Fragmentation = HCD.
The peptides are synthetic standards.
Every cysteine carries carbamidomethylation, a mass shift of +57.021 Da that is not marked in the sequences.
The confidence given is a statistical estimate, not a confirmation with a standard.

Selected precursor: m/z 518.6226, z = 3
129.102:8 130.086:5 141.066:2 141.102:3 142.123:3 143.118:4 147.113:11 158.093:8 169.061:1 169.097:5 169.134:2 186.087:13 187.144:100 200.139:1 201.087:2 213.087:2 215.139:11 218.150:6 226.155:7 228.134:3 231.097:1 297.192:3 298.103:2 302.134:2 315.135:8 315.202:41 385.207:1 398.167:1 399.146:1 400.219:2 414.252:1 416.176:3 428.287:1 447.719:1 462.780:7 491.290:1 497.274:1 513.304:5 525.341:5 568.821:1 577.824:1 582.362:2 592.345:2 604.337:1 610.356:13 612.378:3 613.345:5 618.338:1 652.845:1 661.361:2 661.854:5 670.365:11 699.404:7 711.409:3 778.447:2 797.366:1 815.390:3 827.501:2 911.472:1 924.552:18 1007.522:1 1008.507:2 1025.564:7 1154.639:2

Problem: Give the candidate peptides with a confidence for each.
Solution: TLNAETPKSSPLPAK
Conf.: high

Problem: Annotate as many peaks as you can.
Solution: 147.113 = y1, 218.150 = y2, 315.202 = y3, 428.287 = y4, 525.341 = y5, 612.378 = y6, 699.404 = y7, 827.501 = y8, 414.252 = y8²⁺, 924.552 = y9, 462.780 = y9²⁺, 513.304 = y10²⁺, 1154.639 = y11, 577.824 = y11²⁺, 613.345 = y12²⁺, 670.365 = y13²⁺, 215.139 = b2, 400.219 = b4, 129.102 = y1-H2O, 130.086 = y1-NH3, 200.139 = y2-H2O, 297.192 = y3-H2O, 568.821 = y11-H2O²⁺, 604.337 = y12-H2O²⁺, 661.361 = y13-H2O²⁺, 661.854 = y13-NH3²⁺, 187.144 = a2, 141.102 = internal PA-CO, 158.093 = internal NA-CO, 169.097 = internal PA, 186.087 = internal NA, 201.087 = internal AE, 213.087 = internal ET-H2O, 226.155 = internal PK, 228.134 = internal LN, 231.097 = internal ET, 302.134 = internal AET, 385.207 = internal SSPL, 416.176 = internal NAET, 497.274 = internal PKSSP, 610.356 = internal PKSSPL